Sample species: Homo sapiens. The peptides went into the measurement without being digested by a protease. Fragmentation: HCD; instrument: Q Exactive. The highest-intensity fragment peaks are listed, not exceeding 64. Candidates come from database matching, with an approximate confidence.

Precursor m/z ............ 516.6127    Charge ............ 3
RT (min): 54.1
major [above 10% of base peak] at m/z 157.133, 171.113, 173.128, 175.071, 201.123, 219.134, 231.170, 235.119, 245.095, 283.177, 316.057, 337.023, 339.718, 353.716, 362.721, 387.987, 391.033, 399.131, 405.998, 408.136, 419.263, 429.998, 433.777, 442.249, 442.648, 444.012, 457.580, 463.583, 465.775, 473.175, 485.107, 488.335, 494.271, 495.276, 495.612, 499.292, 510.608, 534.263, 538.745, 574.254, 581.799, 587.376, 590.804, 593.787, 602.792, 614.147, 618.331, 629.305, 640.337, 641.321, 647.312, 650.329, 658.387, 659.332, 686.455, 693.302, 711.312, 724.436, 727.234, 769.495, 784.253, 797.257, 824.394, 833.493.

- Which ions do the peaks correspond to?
  y2 +VL = 231.170, y5 +DKL = 587.376, y6 +H = 724.436, y6++ = 362.721, y7++ +I = 419.263, b2 +HP = 235.119, b6 = 711.312, b7 +I = 824.394, b9++ +HD = 538.745, b10++ +K = 602.792, b11++ +L = 659.332, y6-H2O++ = 353.716, b6-CH4SO = 647.312, b6-H2O = 693.302, b10-H2O++ = 593.787, b11-H2O++ = 650.329, prec-CH4SO+++ = 495.276, prec-H2O+++ = 510.608, internal IHDK = 494.271, internal PM(ox)LTD = 574.254, prec-CH4SO+++ isotope = 495.612

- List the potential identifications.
  HPM(ox)LTDIHDKLVL (prob. 99%)

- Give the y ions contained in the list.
  y2, y5, y6 and y7.

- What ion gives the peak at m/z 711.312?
  m/z 711.312 is due to b6, that is, the first 6 residues (HPMLTD), charge 1+.

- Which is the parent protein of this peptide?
  Muskelin (MKLN1, Q9UL63), residues 206 to 218.

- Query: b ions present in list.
  b2, b6, b7, b9, b10 and b11.